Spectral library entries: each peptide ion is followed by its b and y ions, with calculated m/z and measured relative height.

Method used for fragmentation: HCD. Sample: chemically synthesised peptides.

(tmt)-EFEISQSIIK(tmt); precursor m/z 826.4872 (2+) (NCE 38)
359.213 72 b1
376.276 95 y1
489.360 54 y2
506.281 32 b2
602.444 17 y3
635.324 100 b3
689.476 28 y4
748.408 39 b4
835.440 21 b5
904.567 35 y6
963.498 17 b6
1017.651 13 y7
1050.531 26 b7
1146.693 8 y8
1163.615 12 b8
1276.699 11 b9
1293.762 10 y9

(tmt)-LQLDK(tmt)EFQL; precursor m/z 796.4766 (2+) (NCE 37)
260.160 3 y2
343.254 78 b1
471.313 65 b2
528.845 21 b5^2
584.397 25 b3
593.366 91 b6^2
666.900 70 b7^2
699.424 100 b4
730.929 79 b8^2
893.529 61 y5
1008.556 22 y6
1121.640 22 y7
1185.724 6 b6
1249.699 29 y8

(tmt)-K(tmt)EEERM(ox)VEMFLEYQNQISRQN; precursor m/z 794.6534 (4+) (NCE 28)
133.061 11 y1
261.119 3 y2
417.220 15 y3
430.223 6 y7^2
494.252 4 y8^2
504.252 47 y4
546.286 3 b9^3
575.784 5 y9^2
595.309 24 b10^3
617.337 44 y5
633.004 30 b11^3
676.018 100 b12^3
730.372 35 b13^3
745.395 23 y6
753.405 5 b8^2
770.381 6 y12^2
773.058 56 b14^3
811.073 28 b15^3
818.926 9 b9^2
853.759 36 b16^3
859.438 46 y7
891.454 9 b17^3
892.460 26 b10^2
920.464 6 b18^3
949.002 19 b11^2
972.498 16 b19^3
987.497 15 y8
1013.523 63 b12^2
1095.055 20 b13^2
1150.560 10 y9
1159.084 8 b14^2
1216.106 7 b15^2

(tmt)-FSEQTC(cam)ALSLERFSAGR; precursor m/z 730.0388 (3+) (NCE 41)
175.119 100 y1
232.140 17 y2
303.178 13 y3
347.193 42 y6^2
377.239 42 b1
390.210 30 y4
411.713 23 y7^2
464.271 30 b2
511.773 13 y9^2
537.278 62 y5
593.313 96 b3
603.833 10 y11^2
693.379 27 y6
721.372 83 b4
798.402 26 y14^2
822.419 36 y7
906.439 20 y16^2
982.450 28 b6
1007.499 38 b16^2
1053.487 17 b7
1166.571 9 b8

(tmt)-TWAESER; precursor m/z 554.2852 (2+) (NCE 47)
175.119 100 y1
304.162 5 y2
331.218 29 b1
391.194 29 y3
517.297 25 b2
520.236 5 y4
588.334 34 b3
591.273 10 y5
717.377 19 b4
777.353 6 y6
804.409 7 b5

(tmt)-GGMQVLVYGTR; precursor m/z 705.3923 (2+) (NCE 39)
175.119 74 y1
276.167 7 y2
287.192 18 b1
333.188 16 y3
344.213 23 b2
475.254 32 b3
496.251 22 y4
595.320 12 y5
603.312 100 b4
702.381 96 b5
708.404 12 y6
807.472 8 y7
815.465 59 b6
914.533 21 b7
935.531 6 y8
1066.571 2 y9
1077.596 4 b8
1123.593 4 y10
1134.618 2 b9
1235.666 6 b10

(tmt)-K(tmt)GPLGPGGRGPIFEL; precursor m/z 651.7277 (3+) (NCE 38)
132.102 22 y1
261.145 5 y2
294.218 37 b1^2
322.728 80 b2^2
371.255 29 b3^2
408.213 15 y3
427.797 100 b4^2
456.308 100 b5^2
504.834 5 b6^2
521.788 2 y10^2
533.345 17 b7^2
561.855 27 b8^2
587.428 27 b1
618.350 5 y5
639.906 20 b9^2
644.450 15 b2
675.371 12 y6
716.943 7 b11^2
773.485 27 b12^2
831.472 2 y7
847.019 12 b13^2
854.586 10 b4
888.494 5 y8
911.608 15 b5
945.515 10 y9
1042.568 46 y10
1099.589 61 y11
1212.674 10 y12
1309.726 12 y13
1366.748 22 y14

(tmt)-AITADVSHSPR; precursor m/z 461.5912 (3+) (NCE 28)
175.119 4 y1
248.635 42 y4^2
272.172 11 y2
292.151 46 y5^2
301.207 3 b1
341.685 49 y6^2
359.204 43 y3
399.199 10 y7^2
414.291 16 b2
434.717 3 y8^2
485.241 3 y9^2
496.263 47 y4
512.785 9 b8^2
515.339 18 b3
541.783 2 y10^2
556.301 6 b9^2
583.295 63 y5
586.376 17 b4
604.827 2 b10^2
682.363 8 y6
701.403 100 b5
797.390 6 y7
800.472 16 b6
868.427 2 y8
887.504 13 b7

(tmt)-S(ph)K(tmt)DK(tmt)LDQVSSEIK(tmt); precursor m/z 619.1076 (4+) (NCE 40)
376.276 100 y1
397.169 5 b1
409.575 3 b4^3
435.230 9 b3^2
447.270 6 b5^3
485.612 31 b6^3
489.360 48 y2
528.298 11 b7^3
618.402 35 y3
693.087 4 y12^3
705.434 25 y4
792.466 35 y5
802.985 4 y10^2
891.535 5 y6
1019.593 8 y7

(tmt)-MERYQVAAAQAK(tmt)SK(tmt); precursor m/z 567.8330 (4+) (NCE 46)
323.681 35 b3^2
361.211 13 b1
376.276 100 y1
405.212 17 b4^2
410.786 9 y3^2
446.305 24 y4^2
463.308 81 y2
469.242 71 b5^2
490.253 17 b2
510.334 11 y5^2
518.776 35 b6^2
545.853 28 y6^2
554.295 47 b7^2
581.371 31 y7^2
589.813 35 b8^2
593.693 5 y12^3
616.890 36 y8^2
625.332 17 b9^2
646.354 12 b3
666.424 15 y9^2
689.361 16 b10^2
809.418 18 b4
891.603 4 y4
937.476 16 b5
1107.582 7 b7
1178.619 6 b8

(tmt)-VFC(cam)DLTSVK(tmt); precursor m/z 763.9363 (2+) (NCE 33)
329.239 93 b1
376.276 85 y1
475.344 23 y2
476.307 31 b2
562.376 40 y3
636.338 15 b3
663.424 38 y4
751.365 100 b4
776.508 77 y5
864.449 24 b5
891.535 16 y6
965.496 24 b6
1051.566 25 y7
1052.528 23 b7
1151.597 18 b8
1198.634 68 y8

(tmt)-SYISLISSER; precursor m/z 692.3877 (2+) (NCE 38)
175.119 100 y1
304.162 7 y2
317.202 49 b1
391.194 9 y3
478.226 12 y4
480.266 53 b2
591.310 10 y5
593.350 29 b3
680.382 59 b4
704.394 8 y6
791.426 31 y7
793.466 56 b5
904.510 15 y8
906.550 18 b6
993.582 7 b7
1067.573 10 y9
1209.656 9 b9

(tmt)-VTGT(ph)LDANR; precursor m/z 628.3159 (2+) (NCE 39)
175.119 87 y1
289.162 5 y2
329.239 30 b1
360.199 100 y3
430.286 14 b2
475.226 8 y4
487.308 7 b3

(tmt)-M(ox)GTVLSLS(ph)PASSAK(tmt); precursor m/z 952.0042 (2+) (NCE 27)
376.276 23 y1
377.206 8 b1
447.313 11 y2
534.345 14 y3
535.275 7 b3
621.377 12 y4
634.343 17 b4
635.336 2 y10^2
692.414 2 y5
747.427 20 b5
789.467 100 y6
834.459 9 b6
947.543 9 b7
956.465 10 y7
1156.581 4 y9
1269.665 3 y10